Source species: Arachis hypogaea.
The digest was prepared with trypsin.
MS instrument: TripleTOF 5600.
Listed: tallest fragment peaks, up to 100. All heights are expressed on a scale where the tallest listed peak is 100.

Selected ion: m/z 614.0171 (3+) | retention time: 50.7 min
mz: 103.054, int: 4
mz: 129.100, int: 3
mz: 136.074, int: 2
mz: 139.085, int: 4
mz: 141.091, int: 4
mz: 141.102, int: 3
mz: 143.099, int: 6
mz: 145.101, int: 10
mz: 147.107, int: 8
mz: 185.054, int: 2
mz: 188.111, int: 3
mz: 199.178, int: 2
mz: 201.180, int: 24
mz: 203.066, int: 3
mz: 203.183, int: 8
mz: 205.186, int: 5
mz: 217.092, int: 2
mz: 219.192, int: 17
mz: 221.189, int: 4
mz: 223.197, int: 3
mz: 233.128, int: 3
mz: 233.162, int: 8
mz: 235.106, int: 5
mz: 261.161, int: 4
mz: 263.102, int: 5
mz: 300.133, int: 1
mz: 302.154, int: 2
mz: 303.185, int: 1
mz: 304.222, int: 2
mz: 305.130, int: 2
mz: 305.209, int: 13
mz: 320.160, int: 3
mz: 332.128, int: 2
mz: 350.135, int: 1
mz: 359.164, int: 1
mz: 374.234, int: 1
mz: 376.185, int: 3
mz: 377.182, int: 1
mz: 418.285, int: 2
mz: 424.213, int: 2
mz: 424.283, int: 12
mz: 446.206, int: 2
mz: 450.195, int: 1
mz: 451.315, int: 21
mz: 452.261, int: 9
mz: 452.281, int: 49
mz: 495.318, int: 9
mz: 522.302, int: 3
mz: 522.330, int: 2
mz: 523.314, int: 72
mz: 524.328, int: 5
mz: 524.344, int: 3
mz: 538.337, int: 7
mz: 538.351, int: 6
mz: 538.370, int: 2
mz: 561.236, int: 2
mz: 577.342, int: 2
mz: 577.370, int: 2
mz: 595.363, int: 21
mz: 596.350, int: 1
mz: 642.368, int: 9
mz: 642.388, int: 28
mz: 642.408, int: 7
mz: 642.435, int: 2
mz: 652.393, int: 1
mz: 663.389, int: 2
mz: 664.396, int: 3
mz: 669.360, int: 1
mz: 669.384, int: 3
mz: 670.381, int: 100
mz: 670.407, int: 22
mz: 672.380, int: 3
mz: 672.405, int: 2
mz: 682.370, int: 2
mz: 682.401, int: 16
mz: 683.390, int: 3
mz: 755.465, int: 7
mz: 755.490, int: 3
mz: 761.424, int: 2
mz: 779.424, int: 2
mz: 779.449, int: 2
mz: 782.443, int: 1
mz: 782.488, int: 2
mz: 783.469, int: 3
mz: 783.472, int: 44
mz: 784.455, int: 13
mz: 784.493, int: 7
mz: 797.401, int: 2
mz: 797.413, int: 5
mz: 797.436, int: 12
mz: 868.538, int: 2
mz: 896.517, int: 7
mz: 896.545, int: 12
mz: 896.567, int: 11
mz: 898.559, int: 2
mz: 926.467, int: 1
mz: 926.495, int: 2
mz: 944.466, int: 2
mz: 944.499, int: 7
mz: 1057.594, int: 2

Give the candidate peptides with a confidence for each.
(+304.21)-FAFILFDSGSK(+304.21)
How sure: confident, 99%

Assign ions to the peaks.
b_3 670.381
b_2 523.314
b_1 452.281
b_4 783.472
a_3 642.388
y_1 451.315
y_3 595.363
y_4 682.401
y_5 797.436
b_5 896.545
a_1 424.283
a_2 495.318
y_6 944.499
y_2 538.351
int FD-CO 235.106
int FD 263.102
y_2-NH3++ 261.161
int DS 203.066
int LFD 376.185
y_4-H2O 664.396
y_7 1057.594
int DS-H2O 185.054
y_5-H2O 779.424
y_6-H2O 926.495
y_3-H2O 577.370
int FDS 350.135

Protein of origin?
Stem-specific protein (Ahy_B09g100169, A0A444XX06), residues 131 to 141.

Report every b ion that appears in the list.
b1, b2, b3, b4 and b5.

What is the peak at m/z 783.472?
The signal at m/z 783.472 corresponds to b_4, namely the first 4 residues (FAFI), charge 1+.

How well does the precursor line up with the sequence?
Theoretical m/z = 614.0203, thus error = -5.3 ppm.